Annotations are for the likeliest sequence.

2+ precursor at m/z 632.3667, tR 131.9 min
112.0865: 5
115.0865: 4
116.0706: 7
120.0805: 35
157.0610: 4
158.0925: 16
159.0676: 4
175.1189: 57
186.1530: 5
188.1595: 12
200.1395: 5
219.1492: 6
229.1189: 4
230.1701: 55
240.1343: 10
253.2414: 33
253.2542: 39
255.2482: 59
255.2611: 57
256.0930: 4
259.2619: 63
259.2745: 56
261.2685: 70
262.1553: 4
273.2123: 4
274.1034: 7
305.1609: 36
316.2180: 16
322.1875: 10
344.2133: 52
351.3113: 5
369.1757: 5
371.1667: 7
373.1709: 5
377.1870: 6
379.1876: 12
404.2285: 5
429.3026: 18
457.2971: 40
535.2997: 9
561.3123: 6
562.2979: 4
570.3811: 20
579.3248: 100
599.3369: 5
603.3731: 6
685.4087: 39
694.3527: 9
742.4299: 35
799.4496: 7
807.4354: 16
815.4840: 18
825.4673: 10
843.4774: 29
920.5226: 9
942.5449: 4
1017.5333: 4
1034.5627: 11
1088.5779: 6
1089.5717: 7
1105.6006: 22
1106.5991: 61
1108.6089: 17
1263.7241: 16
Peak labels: 175.12: y1 +R, 322.19: y2 +F, 579.32: y5 +GTV, 694.35: y6 +N(+0.98), 807.44: y7 +L, 920.52: y8 +I, 344.21: b1 +(+229.16)-N, 457.30: b2 +I, 570.38: b3 +L, 685.41: b4 +N(+0.98), 742.43: b5 +G, 843.48: b6 +T, 942.54: b7 +V, 158.09: y1-NH3, 305.16: y2-NH3, 561.31: y5-H2O, 562.30: y5-NH3, 825.47: b6-H2O, 316.22: a1, 429.30: a2, 815.48: a6, 1263.72: prec, 229.12: int. LN(+0.98), 256.09: int. N(+0.98)GT-H2O, 274.10: int. N(+0.98)GT, 373.17: int. N(+0.98)GTV, 112.09: immonium R-NH3, 120.08: immonium F, 230.17: tag ion
Top hit: (+229.16)-NILN(+0.98)GTVFR, 0.99
Molecular formula: C54[13C]4H95N14[15N]O16
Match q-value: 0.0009
Neutral mass: 1262.719 Da
Residues whose order the peaks leave open: none

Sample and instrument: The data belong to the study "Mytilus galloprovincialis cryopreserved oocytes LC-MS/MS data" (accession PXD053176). The analysed material came from Mytilus galloprovincialis. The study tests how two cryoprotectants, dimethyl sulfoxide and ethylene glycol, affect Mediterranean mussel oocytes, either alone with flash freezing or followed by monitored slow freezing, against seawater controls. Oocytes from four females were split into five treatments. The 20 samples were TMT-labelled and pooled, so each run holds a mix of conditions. The sample: material: oocytes; multiplexed conditions: seawater control, DMSO 1.5 M, ethylene glycol 1.5 M, each cryoprotectant with flash freezing or monitored slow freezing; fraction: 6. Proteins were digested with trypsin. Note that the instrument was LTQ Orbitrap Elite.